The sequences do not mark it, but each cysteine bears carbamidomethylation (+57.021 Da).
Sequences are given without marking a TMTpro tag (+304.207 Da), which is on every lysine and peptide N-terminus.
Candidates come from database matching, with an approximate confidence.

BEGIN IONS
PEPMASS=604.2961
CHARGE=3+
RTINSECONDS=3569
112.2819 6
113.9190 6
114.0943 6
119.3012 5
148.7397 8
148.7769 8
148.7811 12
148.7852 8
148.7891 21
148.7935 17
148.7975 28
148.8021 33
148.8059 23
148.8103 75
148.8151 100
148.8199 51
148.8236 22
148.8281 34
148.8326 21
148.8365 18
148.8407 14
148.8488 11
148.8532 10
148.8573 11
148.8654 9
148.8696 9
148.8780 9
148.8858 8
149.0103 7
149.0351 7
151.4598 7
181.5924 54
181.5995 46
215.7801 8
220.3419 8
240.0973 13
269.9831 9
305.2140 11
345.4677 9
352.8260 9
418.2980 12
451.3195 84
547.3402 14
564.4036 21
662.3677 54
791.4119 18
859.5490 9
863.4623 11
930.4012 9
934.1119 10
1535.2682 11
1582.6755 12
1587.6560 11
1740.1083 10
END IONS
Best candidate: LEDECS[Phospho]ELK 0.99
Precursor mass error: -2.9 ppm | Share of listed intensity explained: 20% | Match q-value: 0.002 | Observed mass: 1809.866 Da
Interpreted peaks:
| m/z | ion |
|---|---|
| 451.3195 | y(1) |
| 662.3677 | b(3) |
| 564.4036 | y(2) |
| 791.4119 | b(4) |
| 547.3402 | b(2) |
| 418.2980 | b(1) |
| 305.2140 | cleaved tag |

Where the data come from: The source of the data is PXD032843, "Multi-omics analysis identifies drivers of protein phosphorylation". The specimen is from Mus musculus. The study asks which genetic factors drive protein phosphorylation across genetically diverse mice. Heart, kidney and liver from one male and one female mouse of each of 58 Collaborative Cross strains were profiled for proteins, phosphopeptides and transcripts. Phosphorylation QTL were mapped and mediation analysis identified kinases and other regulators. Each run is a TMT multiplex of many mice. Recorded for this sample: strain: Collaborative Cross strains (mixed in multiplex); material: heart; treatment: fasted 6 hours; extract: Fe-NTA phosphopeptide enrichment; multiplexed samples: male and female mice of 58 Collaborative Cross strains plus pooled reference. Proteins were subjected to digestion with trypsin. Fragmentation technique: HCD.